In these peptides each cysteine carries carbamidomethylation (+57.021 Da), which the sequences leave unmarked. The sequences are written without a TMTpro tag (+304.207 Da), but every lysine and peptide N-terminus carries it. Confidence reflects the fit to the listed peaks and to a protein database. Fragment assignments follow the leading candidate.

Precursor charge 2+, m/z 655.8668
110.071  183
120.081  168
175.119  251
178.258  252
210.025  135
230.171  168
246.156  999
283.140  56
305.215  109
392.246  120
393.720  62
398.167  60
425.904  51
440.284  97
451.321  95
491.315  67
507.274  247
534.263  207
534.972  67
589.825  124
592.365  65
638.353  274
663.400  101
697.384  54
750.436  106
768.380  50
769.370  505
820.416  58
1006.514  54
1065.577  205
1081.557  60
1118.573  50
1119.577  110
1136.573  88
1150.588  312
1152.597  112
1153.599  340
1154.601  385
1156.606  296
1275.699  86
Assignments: 175.119 y1 | 246.156 y2 | 305.215 cleaved tag | 392.246 b1 | 491.315 b2 | 592.365 b3 | 663.400 b4 | 750.436 b5 | 820.416 y8 | 1065.577 b8
Rank 1: SVTASLSDAR (high)
Modified residues: only the fixed ones; Chemical formula: C48[13C]7H96N14[15N]2O20; Calculated monoisotopic mass: 1309.7162 Da; Precursor error: +2.1 ppm; Matched intensity: 30%; Taxon: Mus musculus; Measured neutral mass: 1309.719 Da; Stretches of unproven order: L6-D8

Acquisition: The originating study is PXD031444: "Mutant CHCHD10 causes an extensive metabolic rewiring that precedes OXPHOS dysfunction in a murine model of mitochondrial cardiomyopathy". Organism of origin: Mus musculus. Sample conditions: material: heart. The proteins underwent trypsin digestion. Mass spectrometer Orbitrap Fusion Lumos, fragmentation HCD.